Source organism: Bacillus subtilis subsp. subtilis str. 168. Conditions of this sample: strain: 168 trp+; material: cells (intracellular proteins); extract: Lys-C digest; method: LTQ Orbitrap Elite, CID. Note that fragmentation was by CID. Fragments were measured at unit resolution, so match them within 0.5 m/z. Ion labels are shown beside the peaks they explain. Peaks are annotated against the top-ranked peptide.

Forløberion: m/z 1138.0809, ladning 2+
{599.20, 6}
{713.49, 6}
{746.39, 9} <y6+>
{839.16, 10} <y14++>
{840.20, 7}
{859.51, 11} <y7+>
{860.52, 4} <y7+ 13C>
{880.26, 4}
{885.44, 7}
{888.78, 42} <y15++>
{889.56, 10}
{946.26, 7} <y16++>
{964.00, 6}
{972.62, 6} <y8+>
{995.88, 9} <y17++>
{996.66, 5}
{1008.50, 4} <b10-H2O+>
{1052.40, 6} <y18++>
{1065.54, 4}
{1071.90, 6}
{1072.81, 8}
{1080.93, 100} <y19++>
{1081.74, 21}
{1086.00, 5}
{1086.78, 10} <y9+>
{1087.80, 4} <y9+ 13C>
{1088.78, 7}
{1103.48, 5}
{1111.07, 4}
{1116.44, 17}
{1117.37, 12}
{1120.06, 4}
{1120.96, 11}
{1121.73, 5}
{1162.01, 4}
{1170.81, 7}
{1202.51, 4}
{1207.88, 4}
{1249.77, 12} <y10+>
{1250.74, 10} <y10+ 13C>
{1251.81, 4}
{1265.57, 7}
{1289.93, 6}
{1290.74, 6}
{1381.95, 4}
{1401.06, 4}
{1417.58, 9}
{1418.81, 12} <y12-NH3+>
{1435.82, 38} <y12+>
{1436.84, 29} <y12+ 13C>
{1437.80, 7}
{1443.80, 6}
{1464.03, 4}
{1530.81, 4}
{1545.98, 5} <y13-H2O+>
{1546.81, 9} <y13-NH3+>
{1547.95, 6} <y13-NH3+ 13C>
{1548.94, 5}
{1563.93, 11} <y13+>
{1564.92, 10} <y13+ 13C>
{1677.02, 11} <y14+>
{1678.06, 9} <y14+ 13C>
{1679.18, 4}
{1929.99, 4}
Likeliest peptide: DGLVDVLQGEYNLLNREAEK (prob. 99%)
Molecular formula: C98H159N27O35
Precursor mass error: -0.9 ppm
Matched intensity: 60%
Bond coverage: 13 of 19
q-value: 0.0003
Protein's organism: Bacillus subtilis
Order not fixed by the main ion series: G9-E10, N15-K20